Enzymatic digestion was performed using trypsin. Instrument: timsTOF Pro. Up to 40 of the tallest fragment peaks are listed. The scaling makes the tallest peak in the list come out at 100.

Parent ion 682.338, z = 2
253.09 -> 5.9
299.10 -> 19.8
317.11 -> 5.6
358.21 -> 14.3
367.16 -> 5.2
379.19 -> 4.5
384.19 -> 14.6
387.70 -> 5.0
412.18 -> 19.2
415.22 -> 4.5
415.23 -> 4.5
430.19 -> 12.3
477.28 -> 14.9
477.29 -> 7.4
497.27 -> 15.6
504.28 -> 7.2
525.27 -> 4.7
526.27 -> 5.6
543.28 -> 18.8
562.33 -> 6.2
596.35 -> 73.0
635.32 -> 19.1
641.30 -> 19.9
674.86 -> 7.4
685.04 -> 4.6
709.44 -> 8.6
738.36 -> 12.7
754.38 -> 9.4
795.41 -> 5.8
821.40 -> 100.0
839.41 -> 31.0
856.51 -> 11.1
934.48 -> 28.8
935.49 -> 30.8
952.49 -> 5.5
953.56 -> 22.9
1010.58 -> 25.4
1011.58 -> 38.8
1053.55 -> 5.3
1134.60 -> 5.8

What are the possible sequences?
DGGSIIWMETVR
ID confidence: 0.99
Other candidates: none found

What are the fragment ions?
* 299.10 = b4-H2O
* 317.11 = b4
* 358.21 = y3-NH3
* 412.18 = b5-H2O
* 430.19 = b5
* 504.28 = y4
* 525.27 = b6-H2O
* 543.28 = b6
* 635.32 = y5
* 821.40 = y6
* 934.48 = y7
* 935.49 = y7 isotope
* 1134.60 = y9

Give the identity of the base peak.
Peak at m/z 821.40, assigned y6: the last 6 residues (WMETVR), charge 1+.

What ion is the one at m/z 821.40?
m/z 821.40, ion y6, the last 6 residues (WMETVR), charge 1+.